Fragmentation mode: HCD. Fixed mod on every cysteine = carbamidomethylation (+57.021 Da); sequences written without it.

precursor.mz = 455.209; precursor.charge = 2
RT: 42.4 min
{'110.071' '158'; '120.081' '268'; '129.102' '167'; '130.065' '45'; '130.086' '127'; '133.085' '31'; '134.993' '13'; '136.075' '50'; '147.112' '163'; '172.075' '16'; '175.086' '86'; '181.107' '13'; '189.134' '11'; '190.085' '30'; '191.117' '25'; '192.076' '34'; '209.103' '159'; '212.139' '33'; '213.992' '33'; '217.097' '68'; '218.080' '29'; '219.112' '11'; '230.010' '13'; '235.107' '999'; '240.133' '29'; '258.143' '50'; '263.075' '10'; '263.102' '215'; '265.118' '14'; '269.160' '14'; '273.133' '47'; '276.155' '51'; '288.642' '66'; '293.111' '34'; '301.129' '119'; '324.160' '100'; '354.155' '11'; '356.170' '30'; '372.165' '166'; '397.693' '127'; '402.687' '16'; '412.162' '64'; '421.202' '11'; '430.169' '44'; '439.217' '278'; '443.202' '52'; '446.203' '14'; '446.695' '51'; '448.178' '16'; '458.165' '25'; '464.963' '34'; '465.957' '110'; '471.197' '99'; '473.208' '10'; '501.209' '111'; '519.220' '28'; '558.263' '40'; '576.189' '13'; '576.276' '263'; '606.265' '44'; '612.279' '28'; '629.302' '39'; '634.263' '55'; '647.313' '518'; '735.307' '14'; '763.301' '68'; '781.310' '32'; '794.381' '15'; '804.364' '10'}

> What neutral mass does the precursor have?
Computed: 908.403 Da. Method: (m/z − 1.00728) × 2.

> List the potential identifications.
DFAHYEK
ID confidence: 99%

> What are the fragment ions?
mz,ion
110.07,imm H
120.08,imm F
129.10,y1-H2O
130.09,y1-NH3
136.08,imm Y
147.11,y1
181.11,int AH-CO
191.12,int FA-CO
209.10,int AH
219.11,int FA
235.11,a2
258.14,y2-H2O
263.10,b2
265.12,int YE-CO
273.13,int HY-CO
276.16,y2
288.64,y4 2+
293.11,int YE
301.13,int HY
324.16,y5 2+
356.17,int FAH
372.17,int AHY
397.69,y6 2+
412.16,int HYE-H2O
421.20,y3-H2O
430.17,int HYE
439.22,y3
443.20,a4
446.20,prec-H2O 2+
446.70,prec-NH3 2+
471.20,b4
501.21,int AHYE
558.26,y4-H2O
576.28,y4
606.27,a5
629.30,y5-H2O
634.26,b5
647.31,y5
735.31,a6
763.30,b6
794.38,y6

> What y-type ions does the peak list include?
y1, y2, y3, y4, y5 and y6.

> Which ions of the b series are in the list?
b2, b4, b5 and b6.

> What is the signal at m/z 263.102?
The ion observed at m/z 263.102 is b2. It represents the first 2 residues (DF), charge 1+.